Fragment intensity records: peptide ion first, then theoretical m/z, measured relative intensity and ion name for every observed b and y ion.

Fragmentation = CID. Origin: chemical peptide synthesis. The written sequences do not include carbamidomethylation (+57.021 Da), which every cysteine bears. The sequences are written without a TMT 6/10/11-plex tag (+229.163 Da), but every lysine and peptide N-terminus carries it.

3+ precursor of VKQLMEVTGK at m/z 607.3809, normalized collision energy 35
  329.24/60 [b1]
  343.75/60 [b2^2]
  376.28/70 [y1]
  407.78/240 [b3^2]
  433.30/320 [y2]
  464.32/500 [b4^2]
  529.84/539 [b5^2]
  534.34/579 [y3]
  594.36/999 [b6^2]
  633.41/300 [y4]
  643.90/759 [b7^2]
  686.50/20 [b2]
  694.42/340 [b8^2]
  722.93/60 [b9^2]
  746.45/170 [y9^2]
  762.46/210 [y5]
  814.56/10 [b3]
  893.50/160 [y6]
  927.64/20 [b4]
  1006.58/30 [y7]
  1058.68/30 [b5]
  1187.72/30 [b6]

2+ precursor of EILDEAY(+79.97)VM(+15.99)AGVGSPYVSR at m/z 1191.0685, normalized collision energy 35
  359.21/100 [b1]
  361.22/10 [y3]
  472.30/160 [b2]
  524.28/50 [y4]
  570.28/10 [y11^2]
  585.38/210 [b3]
  619.81/10 [y12^2]
  621.34/280 [y5]
  700.41/999 [b4]
  708.37/110 [y6]
  765.39/480 [y7]
  829.45/300 [b5]
  841.37/20 [y15^2]
  864.46/80 [y8]
  898.88/20 [y16^2]
  900.49/210 [b6]
  921.48/270 [y9]
  955.42/10 [y17^2]
  992.52/240 [y10]
  1011.97/20 [y18^2]
  1139.55/180 [y11]
  1143.52/490 [b7]
  1238.62/130 [y12]
  1242.59/310 [b8]
  1389.62/100 [b9]
  1460.66/110 [b10]
  1481.65/80 [y13]
  1517.68/80 [b11]
  1552.69/220 [y14]
  1616.75/260 [b12]
  1673.77/70 [b13]
  1681.73/60 [y15]
  1760.80/40 [b14]
  1796.76/110 [y16]
  1857.85/20 [b15]
  1909.84/90 [y17]

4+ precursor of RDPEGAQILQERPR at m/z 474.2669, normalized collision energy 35
  175.12/20 [y1]
  193.64/100 [b1^2]
  229.13/20 [y5^3]
  251.15/999 [b2^2]
  272.17/40 [y2]
  299.68/10 [b3^2]
  343.19/30 [y5^2]
  347.21/20 [y8^3]
  364.20/120 [b4^2]
  370.88/20 [y9^3]
  392.71/80 [b5^2]
  399.73/50 [y6^2]
  428.27/80 [y3]
  432.91/40 [y11^3]
  456.27/170 [y7^2]
  465.26/220 [y12^3]
  492.26/250 [b7^2]
  501.30/50 [b2]
  503.60/20 [y13^3]
  520.30/110 [y8^2]
  541.63/70 [b12^3]
  548.80/350 [b8^2]
  555.82/50 [y9^2]
  557.32/40 [y4]
  573.98/90 [b13^3]
  584.33/380 [y10^2]
  598.35/10 [b3]
  605.34/90 [b9^2]
  648.85/20 [y11^2]
  669.37/60 [b10^2]
  685.37/20 [y5]
  697.38/899 [y12^2]
  733.89/50 [b11^2]

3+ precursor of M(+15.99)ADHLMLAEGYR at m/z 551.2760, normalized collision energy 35
  169.59/20 [y2^2]
  175.12/10 [y1]
  338.18/40 [y2]
  350.67/999 [b4^2]
  377.21/10 [b1]
  395.20/220 [y3]
  407.21/829 [b5^2]
  420.21/20 [y7^2]
  448.24/20 [b2]
  472.73/549 [b6^2]
  476.75/30 [y8^2]
  524.25/539 [y4]
  529.27/320 [b7^2]
  563.27/150 [b3]
  564.79/110 [b8^2]
  595.28/699 [y5]
  629.31/170 [b9^2]
  638.31/20 [y11^2]
  657.82/60 [b10^2]
  700.33/440 [b4]
  708.37/819 [y6]
  739.35/20 [b11^2]
  813.41/40 [b5]
  839.41/889 [y7]
  944.45/10 [b6]
  952.49/140 [y8]